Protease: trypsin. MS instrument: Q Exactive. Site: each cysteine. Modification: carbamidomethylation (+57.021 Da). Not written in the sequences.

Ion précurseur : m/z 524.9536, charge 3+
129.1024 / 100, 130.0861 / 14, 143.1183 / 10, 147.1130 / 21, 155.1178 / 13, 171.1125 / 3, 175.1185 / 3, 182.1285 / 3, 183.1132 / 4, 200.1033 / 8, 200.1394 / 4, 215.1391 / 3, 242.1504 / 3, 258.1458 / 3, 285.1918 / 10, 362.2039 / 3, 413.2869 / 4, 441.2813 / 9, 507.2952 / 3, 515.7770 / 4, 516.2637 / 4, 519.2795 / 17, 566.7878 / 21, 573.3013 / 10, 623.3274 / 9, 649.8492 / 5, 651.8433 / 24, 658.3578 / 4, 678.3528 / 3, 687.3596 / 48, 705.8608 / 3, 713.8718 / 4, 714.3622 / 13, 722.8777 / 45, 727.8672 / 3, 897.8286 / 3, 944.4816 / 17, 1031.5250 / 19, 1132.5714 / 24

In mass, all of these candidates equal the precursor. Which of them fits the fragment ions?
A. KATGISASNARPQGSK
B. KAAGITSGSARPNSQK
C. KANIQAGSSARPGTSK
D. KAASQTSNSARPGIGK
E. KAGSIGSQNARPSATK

Answer B: KAAGITSGSARPNSQK. b and y ions matched in the spectrum: 6 for A, 16 for B, 5 for C, 6 for D and 5 for E.

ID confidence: almost certain
Peak labels: 129.1024 is y1-H2O | 687.3596 is y14^2 | 722.8777 is y15^2 | 651.8433 is y13^2 | 1132.5714 is y11 | 147.1130 is y1 | 566.7878 is y11^2 | 1031.5250 is y10 | 519.2795 is precursor-NH3^3 | 944.4816 is y9 | 130.0861 is y1-NH3 | 714.3622 is y15-NH3^2 | 143.1183 is internal GI-CO | 573.3013 is y5 | 623.3274 is y12^2 | 441.2813 is b5 | 200.1033 is internal AAG | 649.8492 is b14^2 | 713.8718 is b15^2 | 183.1132 is b2-NH3 | 200.1394 is b2 | 516.2637 is y10^2 | 413.2869 is a5 | 362.2039 is y3 | 215.1391 is internal IT | 258.1458 is y2-NH3 | 678.3528 is y14-H2O^2 | 182.1285 is b2-H2O | 171.1125 is internal GI | 242.1504 is internal AGI